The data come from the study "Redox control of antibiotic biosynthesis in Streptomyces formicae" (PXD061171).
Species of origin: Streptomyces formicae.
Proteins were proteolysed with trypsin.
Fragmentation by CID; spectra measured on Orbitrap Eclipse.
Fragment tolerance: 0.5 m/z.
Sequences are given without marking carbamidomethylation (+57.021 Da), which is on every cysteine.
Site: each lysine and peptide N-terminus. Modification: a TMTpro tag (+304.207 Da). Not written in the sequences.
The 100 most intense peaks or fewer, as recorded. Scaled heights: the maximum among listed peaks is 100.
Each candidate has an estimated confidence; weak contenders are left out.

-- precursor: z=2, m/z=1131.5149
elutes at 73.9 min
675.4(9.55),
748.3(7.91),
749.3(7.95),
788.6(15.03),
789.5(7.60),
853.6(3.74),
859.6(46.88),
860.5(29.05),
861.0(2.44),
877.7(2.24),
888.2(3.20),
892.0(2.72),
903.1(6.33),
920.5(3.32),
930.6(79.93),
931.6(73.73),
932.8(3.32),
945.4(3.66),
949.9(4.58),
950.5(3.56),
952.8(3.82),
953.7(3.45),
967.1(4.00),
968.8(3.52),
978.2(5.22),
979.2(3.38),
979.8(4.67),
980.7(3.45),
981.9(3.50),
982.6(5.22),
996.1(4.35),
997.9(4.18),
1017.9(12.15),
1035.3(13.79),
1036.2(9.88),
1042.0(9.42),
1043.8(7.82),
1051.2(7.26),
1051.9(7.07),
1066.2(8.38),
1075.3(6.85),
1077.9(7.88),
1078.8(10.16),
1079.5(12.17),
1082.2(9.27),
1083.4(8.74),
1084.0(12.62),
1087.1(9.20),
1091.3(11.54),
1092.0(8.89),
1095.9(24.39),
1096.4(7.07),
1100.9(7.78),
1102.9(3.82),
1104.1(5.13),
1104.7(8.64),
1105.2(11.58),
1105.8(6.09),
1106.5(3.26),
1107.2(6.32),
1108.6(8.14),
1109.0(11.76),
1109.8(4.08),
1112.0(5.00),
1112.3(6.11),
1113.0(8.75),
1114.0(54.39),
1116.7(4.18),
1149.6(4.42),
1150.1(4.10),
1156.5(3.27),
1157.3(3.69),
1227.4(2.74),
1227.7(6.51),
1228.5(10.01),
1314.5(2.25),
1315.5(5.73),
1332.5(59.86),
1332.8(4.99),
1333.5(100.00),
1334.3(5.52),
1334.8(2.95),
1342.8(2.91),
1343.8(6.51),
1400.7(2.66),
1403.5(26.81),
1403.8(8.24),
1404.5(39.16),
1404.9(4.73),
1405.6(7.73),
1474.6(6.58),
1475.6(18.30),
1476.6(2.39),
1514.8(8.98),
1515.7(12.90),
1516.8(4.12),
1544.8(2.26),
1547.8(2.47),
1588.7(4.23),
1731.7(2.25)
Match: LDAALAAPEADGDPEDDADS (prob. 90%)
Molecular formula: C87[13C]7H145N21[15N]2O41 | Theoretical neutral mass: 2261.0144 Da | Error: +0.4 ppm | Bond coverage: 8 of 19 | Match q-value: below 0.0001 | Protein match: Exodeoxyribonuclease 7 small subunit (xseB, A0A291QFE1) | Protein positions: 66-85 | Species: Streptomyces formicae | Neutral mass: 2261.015 Da
Identified fragments:
b(4) 675.4
y(7) 748.3
b(5) 788.6
b(5) iso1 789.5
b(6) 859.6
b(6) iso1 860.5
b(7) 930.6
y(10) 1035.3
y(10) iso1 1036.2
b(9) 1156.5
b(10) 1227.7
y(13)-H2O 1314.5
y(13) 1332.5
b(11) 1342.8
y(14) 1403.5
b(13) 1514.8